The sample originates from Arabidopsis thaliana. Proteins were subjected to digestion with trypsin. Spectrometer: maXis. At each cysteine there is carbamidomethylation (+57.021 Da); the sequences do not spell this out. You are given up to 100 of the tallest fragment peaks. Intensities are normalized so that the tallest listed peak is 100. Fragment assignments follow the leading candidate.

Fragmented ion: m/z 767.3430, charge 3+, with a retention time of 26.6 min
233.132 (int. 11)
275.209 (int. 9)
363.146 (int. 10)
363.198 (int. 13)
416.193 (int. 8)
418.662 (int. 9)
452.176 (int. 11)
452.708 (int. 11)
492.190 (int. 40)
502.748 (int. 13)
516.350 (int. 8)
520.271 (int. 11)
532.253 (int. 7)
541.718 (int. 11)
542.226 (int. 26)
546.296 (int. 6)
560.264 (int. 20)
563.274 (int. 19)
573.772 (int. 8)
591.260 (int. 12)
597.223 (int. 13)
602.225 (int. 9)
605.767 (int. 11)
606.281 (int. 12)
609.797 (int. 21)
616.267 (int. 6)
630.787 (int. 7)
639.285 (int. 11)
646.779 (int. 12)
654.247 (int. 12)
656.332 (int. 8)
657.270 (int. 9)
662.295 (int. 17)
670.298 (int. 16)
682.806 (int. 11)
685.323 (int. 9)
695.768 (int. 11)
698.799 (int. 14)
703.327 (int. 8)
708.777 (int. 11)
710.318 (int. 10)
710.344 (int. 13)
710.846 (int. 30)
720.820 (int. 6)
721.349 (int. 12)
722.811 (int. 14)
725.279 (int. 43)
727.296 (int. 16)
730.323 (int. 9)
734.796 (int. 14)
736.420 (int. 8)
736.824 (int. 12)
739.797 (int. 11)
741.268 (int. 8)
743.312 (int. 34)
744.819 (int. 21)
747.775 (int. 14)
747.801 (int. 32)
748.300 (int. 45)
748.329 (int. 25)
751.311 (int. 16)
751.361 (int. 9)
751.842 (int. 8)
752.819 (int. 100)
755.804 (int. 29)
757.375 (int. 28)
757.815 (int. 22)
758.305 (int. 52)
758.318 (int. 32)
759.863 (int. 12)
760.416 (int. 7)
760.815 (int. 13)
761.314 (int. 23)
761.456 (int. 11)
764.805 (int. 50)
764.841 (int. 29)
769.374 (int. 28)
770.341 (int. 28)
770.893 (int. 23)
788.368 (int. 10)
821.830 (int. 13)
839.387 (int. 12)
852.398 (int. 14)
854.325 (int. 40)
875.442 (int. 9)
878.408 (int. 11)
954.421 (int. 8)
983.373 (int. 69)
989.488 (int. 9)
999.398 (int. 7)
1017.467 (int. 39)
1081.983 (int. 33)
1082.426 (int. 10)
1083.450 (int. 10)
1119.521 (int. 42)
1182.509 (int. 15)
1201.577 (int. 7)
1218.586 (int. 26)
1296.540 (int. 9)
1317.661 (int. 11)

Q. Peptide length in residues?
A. 21 residues.

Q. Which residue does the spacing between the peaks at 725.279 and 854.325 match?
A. With a residue mass of 129.043, glutamate (E) matches the gap of 129.046.

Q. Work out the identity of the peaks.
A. 275.209 (y2 +KK), 516.350 (y4 +QL), 760.416 (y6 +DE), 875.442 (y7 +D), 502.748 (y8²⁺ +E), 1119.521 (y9 +D), 560.264 (y9²⁺), 1218.586 (y10 +V), 609.797 (y10²⁺), 1317.661 (y11 +V), 788.368 (y13²⁺ +EE), 852.398 (y15²⁺ +GA), 1017.467 (y19²⁺), 1081.983 (y20²⁺ +E), 597.223 (b6), 654.247 (b7 +G), 725.279 (b8 +A), 363.146 (b8²⁺), 854.325 (b9 +E), 983.373 (b10 +E), 492.190 (b10²⁺), 1082.426 (b11 +V), 541.718 (b11²⁺), 591.260 (b12²⁺ +V), 1296.540 (b13 +D), 1201.577 (y10-NH3), 418.662 (b9-H2O²⁺)

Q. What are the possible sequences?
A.
- HEGTGDGAEEVVDEDDEQLKK, 0.99